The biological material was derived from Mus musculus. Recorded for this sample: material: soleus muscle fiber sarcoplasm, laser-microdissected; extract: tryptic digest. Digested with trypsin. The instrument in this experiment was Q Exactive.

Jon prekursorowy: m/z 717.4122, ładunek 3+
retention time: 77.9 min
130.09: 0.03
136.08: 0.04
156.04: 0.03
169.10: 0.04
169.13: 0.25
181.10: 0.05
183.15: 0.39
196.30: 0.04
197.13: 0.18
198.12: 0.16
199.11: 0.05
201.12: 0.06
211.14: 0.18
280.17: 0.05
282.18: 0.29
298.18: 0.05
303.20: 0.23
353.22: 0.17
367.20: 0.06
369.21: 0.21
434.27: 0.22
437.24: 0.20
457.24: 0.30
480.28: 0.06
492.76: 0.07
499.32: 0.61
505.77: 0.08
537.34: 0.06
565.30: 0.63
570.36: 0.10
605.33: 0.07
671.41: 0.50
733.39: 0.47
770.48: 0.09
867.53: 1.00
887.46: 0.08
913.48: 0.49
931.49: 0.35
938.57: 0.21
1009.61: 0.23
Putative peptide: [+57.0215]-APPIEPAPTPIAAPVTAPVVGK
Match confidence: more likely than not, 70%
Alternative assignments: APPIE[+57.0215]PAPTPIAAPVTAPVVGK (less likely, 5%)
Localization is not certain.
Neutral mass: 2149.215 Da
Interpreted peaks (first sequence):
mz,ion
130.09,y1-NH3
169.10,int PA
169.13,int PV-CO
181.10,int PT-H2O
183.15,int PI-CO
197.13,int PV
198.12,a2
199.11,int PT
201.12,int VT
211.14,int PI
280.17,int PVT-H2O
282.18,int PIA
298.18,int PVT
303.20,y3
353.22,int PIAA
367.20,int PAPT
369.21,int APVT
434.27,y9^2
437.24,int PPIE
480.28,int PTPIA
499.32,y5
565.30,b5
570.36,y6
605.33,int PPIEPA
671.41,y7
733.39,b7
770.48,y8
867.53,y9
913.48,b9-H2O
931.49,b9
938.57,y10
1009.61,y11